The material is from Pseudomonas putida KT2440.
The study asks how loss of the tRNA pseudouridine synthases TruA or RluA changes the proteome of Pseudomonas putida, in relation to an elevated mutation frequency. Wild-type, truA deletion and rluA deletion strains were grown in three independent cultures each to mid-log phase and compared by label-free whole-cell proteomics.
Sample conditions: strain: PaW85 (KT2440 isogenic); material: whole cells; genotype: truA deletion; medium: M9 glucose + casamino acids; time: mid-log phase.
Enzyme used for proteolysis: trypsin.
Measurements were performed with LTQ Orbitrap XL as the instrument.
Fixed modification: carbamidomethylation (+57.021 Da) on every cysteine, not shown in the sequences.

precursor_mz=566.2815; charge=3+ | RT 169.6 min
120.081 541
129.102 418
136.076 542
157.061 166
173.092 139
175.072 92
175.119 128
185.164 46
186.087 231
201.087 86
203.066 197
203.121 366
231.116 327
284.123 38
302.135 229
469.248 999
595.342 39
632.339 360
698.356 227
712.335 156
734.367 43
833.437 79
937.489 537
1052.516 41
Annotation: 120.081 = imm. F, 175.072 = a2, 175.119 = y1, 203.066 = b2, 203.121 = int(VM-CO), 231.116 = int(VM), 284.123 = b3-H2O, 302.135 = b3, 469.248 = y3, 698.356 = y11²⁺, 712.335 = y5, 937.489 = y7, 1052.516 = y8
Rank 1: SDVMVLDPKNEFFR
How sure: 99%
Could also be: nothing close
Precursor error: -3.8 ppm
Explained intensity: 64%
Cleavages seen: 7 of 13
Species: Pseudomonas putida